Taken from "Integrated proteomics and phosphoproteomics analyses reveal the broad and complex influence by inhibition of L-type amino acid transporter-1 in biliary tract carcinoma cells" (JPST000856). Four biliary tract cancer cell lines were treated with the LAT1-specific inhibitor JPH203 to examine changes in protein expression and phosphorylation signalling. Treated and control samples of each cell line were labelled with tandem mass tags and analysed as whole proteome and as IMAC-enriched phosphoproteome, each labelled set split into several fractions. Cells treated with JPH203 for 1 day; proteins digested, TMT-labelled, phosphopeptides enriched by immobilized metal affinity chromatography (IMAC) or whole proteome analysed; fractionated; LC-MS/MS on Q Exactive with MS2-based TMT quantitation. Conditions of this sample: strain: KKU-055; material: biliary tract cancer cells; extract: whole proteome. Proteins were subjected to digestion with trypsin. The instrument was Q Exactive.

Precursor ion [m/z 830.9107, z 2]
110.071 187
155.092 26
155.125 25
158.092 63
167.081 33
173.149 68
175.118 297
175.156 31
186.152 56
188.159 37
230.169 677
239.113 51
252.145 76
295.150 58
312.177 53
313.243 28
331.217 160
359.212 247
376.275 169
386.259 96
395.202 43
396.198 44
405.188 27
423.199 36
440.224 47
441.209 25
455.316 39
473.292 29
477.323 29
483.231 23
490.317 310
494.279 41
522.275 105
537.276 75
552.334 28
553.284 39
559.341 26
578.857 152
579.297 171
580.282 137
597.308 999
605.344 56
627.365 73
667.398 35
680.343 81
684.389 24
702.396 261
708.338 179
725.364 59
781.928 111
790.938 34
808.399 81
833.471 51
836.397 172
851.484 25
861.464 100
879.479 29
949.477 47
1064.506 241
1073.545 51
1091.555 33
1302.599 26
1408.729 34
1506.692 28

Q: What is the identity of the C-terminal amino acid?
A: Arginine, R.

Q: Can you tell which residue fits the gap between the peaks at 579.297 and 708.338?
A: Observed 129.041, residue mass 129.043, matched to glutamate (E).

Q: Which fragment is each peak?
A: {"175.118": "y1", "312.177": "y2", "597.308": "y5", "1302.599": "y11", "359.212": "b1", "522.275": "b2", "579.297": "b3", "708.338": "b4", "836.397": "b5", "949.477": "b6", "1064.506": "b7", "158.092": "y1-NH3", "295.150": "y2-NH3", "396.198": "y3-NH3", "483.231": "y4-NH3", "580.282": "y5-NH3", "808.399": "y7-NH3", "331.217": "a1", "494.279": "a2", "680.343": "a4", "239.113": "internal TH", "423.199": "internal PSTH", "110.071": "immonium H", "230.169": "cleaved tag"}

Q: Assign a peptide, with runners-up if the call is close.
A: [TMT6plex]-EYGEQIDPSTHR
Confidence: 99%
Other candidates: none

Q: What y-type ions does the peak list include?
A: y1, y2, y5 and y11.